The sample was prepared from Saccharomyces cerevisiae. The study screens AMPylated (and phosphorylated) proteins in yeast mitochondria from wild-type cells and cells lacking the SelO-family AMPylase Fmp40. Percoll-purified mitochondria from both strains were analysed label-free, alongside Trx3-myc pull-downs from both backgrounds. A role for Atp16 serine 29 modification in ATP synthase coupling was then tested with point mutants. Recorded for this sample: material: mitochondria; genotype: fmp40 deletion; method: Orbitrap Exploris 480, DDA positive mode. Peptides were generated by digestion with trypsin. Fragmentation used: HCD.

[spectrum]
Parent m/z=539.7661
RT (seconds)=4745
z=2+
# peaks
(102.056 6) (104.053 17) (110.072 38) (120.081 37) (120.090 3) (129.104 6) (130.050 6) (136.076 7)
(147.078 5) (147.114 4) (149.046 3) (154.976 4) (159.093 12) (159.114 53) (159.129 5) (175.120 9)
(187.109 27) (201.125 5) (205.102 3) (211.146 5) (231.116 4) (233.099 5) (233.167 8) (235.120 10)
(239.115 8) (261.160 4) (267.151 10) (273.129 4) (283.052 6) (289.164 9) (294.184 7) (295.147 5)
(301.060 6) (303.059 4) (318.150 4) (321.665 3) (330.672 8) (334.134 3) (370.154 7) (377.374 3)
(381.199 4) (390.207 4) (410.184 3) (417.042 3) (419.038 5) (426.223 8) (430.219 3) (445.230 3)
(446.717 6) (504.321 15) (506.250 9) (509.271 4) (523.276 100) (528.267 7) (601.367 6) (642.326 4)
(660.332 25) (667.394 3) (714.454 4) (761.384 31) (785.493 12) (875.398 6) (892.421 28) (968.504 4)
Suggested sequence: SVMTHPHNR
Conf.: 99%
Modifications: none; Elemental formula: C44H71N17O13S; Monoisotopic mass: 1077.5138 Da; Explained intensity: 62%; Observed mass: 1077.518 Da; Residues the ladder does not order: S1-V2
Identified fragments:
- y1, 175.120
- y2, 289.164
- y3, 426.223
- y4, 523.276
- y5, 660.332
- y5 2+, 330.672
- y6, 761.384
- y6 2+, 381.199
- y7, 892.421
- y7 2+, 446.717
- b2, 187.109
- b3, 318.150
- y4-NH3, 506.250
- y7-NH3, 875.398
- a2, 159.114
- internal MT-CO, 205.102
- internal VM, 231.116
- internal MT, 233.099
- internal HP, 235.120
- internal TH, 239.115
- internal MTH, 370.154
- imm M, 104.053
- imm H, 110.072